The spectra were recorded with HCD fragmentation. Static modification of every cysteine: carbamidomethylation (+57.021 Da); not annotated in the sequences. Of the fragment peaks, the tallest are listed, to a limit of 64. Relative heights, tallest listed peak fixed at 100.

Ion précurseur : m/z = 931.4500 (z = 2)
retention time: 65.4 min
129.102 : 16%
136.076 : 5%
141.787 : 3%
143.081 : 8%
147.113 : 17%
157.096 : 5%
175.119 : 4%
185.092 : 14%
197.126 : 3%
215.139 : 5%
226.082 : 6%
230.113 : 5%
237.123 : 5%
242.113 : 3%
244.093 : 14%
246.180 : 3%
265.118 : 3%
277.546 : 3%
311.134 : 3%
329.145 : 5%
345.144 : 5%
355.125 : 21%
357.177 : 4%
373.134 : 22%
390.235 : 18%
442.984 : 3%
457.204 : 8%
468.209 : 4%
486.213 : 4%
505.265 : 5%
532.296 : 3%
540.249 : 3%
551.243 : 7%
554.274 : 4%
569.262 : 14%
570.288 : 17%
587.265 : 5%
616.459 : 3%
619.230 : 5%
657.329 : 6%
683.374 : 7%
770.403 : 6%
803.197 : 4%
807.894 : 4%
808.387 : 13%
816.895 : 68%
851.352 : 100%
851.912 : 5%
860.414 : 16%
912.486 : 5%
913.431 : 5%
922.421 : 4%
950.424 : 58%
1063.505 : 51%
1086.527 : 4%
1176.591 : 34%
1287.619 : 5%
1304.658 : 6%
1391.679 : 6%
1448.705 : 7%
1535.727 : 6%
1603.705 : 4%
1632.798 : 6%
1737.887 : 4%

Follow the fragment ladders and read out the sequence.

The precursor at m/z 931.4500, charge 2+, has a neutral mass of 1860.885 Da.

y series, read from the C-terminus, beginning at water plus a proton (19.018):
y1 147.113: +128.095 = K
y2 246.180: +99.067 = V
y4 390.235: +144.055 = possibly G + S
y5 505.265: +115.030 = D
y 851.352: +346.087 = an unresolved gap
y 950.424: +99.072 = V
y 1063.505: +113.081 = L/I
y 1176.591: +113.086 = L/I
y 1304.658: +128.067 = Q
y 1391.679: +87.021 = S
y 1448.705: +57.026 = G
y 1535.727: +87.022 = S
y 1632.798: +97.071 = P
Difference between MH+ and the last y ion: 229.09 = possibly Q + T

Reading from the N-terminal end, the b series starts at a proton (1.007):
b2 143.081: +142.074 = maybe A + A
b3 230.113: +87.032 = S
b 912.486: +682.373 = an unresolved gap

From these steps alone: [gap 142.074]SPSGSQLLV[gap 346.087]D[gap 144.055]VK. Leu and Ile weigh the same, so both are written L.

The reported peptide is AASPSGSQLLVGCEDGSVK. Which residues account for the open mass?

142.074 Da is AA, whose residues add up to 142.074.
346.087 Da is GC(cam)E, whose residues add up to 346.095.
144.055 Da is GS, whose residues add up to 144.053.
The whole peptide comes to 1860.889 Da, against 1860.885 measured.

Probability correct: 99%
Ions assigned: [(147.11, "y_1"), (246.18, "y_2"), (390.24, "y_4"), (505.27, "y_5"), (851.35, "y_8"), (950.42, "y_9"), (1063.51, "y_10"), (1176.59, "y_11"), (1304.66, "y_12"), (1391.68, "y_13"), (1448.71, "y_14"), (1535.73, "y_15"), (1632.80, "y_16"), (816.90, "y_16(2+)"), (860.41, "y_17(2+)"), (143.08, "b_2"), (230.11, "b_3"), (912.49, "b_10"), (129.10, "y_1-H2O"), (1287.62, "y_12-NH3"), (807.89, "y_16-H2O(2+)"), (808.39, "y_16-NH3(2+)"), (851.91, "y_17-NH3(2+)"), (540.25, "b_7-H2O"), (157.10, "int. VG"), (185.09, "int. SP"), (242.11, "int. PSG"), (329.15, "int. SPSG"), (457.20, "int. PSGSQ"), (570.29, "int. PSGSQL")]